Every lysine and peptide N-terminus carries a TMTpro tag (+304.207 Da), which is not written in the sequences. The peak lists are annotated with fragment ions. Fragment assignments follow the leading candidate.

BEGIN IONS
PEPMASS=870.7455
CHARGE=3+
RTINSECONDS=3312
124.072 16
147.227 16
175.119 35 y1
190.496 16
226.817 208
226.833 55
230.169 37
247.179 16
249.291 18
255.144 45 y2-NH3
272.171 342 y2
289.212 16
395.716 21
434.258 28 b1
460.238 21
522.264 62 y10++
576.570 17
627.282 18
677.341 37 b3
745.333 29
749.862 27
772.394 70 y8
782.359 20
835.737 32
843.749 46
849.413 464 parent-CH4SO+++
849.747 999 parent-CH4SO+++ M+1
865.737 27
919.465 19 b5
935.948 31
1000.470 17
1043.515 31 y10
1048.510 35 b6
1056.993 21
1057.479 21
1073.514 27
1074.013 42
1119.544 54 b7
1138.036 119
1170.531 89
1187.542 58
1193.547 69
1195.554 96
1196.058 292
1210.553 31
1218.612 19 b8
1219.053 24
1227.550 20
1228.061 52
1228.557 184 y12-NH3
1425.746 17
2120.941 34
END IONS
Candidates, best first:
#1 ENELEEAVM(+15.99)SDRDTGAAAEPR (0.99)
Mods: oxidation on M9
Calculated mass: 2609.2200 Da
Precursor mass error: -2.0 ppm
Intensity explained: 59%
Bonds covered: 10 of 20
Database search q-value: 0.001
Neutral mass: 2609.215 Da

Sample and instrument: Digest: trypsin. Instrument = Orbitrap Fusion Lumos.